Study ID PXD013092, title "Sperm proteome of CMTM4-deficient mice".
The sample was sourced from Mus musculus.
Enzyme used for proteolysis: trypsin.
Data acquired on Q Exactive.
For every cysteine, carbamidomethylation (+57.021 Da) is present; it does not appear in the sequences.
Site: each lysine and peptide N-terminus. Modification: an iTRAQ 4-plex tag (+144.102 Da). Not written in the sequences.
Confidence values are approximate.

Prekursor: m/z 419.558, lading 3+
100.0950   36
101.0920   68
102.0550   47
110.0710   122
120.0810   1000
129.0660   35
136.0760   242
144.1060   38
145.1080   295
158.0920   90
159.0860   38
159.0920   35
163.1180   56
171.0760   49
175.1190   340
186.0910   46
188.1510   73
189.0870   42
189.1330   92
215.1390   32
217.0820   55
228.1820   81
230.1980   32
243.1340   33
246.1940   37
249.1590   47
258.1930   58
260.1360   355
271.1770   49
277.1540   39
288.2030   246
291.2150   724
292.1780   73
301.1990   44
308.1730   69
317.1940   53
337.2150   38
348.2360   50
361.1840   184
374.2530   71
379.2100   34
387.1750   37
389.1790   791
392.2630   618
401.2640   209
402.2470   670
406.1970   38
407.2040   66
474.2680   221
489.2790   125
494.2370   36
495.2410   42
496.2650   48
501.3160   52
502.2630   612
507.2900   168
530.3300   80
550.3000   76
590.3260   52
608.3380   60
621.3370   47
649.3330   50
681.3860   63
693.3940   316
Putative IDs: {"DELFTDTK": "99%"}
Mods: only the fixed ones
Monoisotopic mass: 1255.6540 Da
Explained intensity: 58%
Protein's organism: Mus musculus
Residues whose order the peaks leave open: none
Identified fragments:
  291.2150 y1
  392.2630 y2
  507.2900 y3
  608.3380 y4
  260.1360 b1
  389.1790 b2
  502.2630 b3
  649.3330 b4
  374.2530 y2-H2O
  489.2790 y3-H2O
  590.3260 y4-H2O
  361.1840 a2
  474.2680 a3
  621.3370 a4
  189.0870 int(TD-CO)
  215.1390 int(EL-CO)
  217.0820 int(TD)
  243.1340 int(EL)
  102.0550 imm(E)
  120.0810 imm(F)
  145.1080 whole tag